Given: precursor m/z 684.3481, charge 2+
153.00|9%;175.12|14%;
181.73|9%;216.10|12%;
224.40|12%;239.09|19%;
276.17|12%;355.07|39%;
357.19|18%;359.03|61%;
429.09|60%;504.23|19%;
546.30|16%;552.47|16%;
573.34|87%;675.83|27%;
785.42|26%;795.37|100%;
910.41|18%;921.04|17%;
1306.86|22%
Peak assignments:
y1: 175.12
y2: 276.17
b3: 357.19
y5: 573.34
y7: 785.42
b7: 795.37
Putative peptide: RAEPEPDIPSTR (prob. 0.90)
Mods: none
Calculated monoisotopic mass: 1366.6841 Da
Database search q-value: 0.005
Stretches of unproven order: R1-E3, P4-E5, P6-D7, I8-S10

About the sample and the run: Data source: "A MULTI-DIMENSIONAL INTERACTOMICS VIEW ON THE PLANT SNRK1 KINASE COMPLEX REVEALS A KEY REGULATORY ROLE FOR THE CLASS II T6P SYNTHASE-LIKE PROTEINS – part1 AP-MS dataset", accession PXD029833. Species of origin: Arabidopsis thaliana. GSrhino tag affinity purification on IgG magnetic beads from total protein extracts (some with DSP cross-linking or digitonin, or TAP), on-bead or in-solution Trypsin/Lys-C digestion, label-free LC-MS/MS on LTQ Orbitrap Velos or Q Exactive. The protease here was trypsin.